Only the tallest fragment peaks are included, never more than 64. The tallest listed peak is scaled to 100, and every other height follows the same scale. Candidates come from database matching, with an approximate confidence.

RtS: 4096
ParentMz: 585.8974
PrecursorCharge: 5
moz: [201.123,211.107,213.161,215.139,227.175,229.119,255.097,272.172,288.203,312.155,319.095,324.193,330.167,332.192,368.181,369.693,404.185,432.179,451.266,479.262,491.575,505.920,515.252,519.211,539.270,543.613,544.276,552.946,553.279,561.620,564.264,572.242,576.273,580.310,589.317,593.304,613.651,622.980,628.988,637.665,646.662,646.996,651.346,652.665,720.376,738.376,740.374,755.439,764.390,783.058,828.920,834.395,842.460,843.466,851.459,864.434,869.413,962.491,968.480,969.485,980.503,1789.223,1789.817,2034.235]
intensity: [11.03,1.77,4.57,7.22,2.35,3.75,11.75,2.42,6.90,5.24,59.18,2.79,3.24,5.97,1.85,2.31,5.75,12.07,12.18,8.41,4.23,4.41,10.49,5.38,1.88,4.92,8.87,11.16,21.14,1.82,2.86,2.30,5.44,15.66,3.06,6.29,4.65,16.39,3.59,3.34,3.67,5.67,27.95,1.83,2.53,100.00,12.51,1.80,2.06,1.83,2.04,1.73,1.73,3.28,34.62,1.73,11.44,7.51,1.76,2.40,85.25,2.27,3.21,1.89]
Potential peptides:
  EVLAGRPLFPHVLCHNCAVEFNFGQK (0.90)
PTMs: none | Calculated monoisotopic mass: 2924.4578 Da | Mass error: -2.5 ppm | Matched intensity: 11% | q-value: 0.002 | Protein: Heterogeneous nuclear ribonucleoprotein U (HNRNPU, Q00839) | Location: 437-462 | Neutral mass: 2924.451 Da | Order not fixed by the main ion series: E1-V2, L3-A18, G24-K26
Identified fragments:
  332.192 y3
  479.262 y4
  593.304 y5
  740.374 y6
  869.413 y7
  968.480 y8
  229.119 b2
  576.273 y5-NH3
  211.107 b2-H2O
  324.193 b3-H2O
  201.123 a2

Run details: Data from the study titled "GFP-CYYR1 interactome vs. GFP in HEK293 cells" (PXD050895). The analysed material came from Homo sapiens. The sample was digested using trypsin. How were the spectra acquired? On Q Exactive HF-X, using HCD.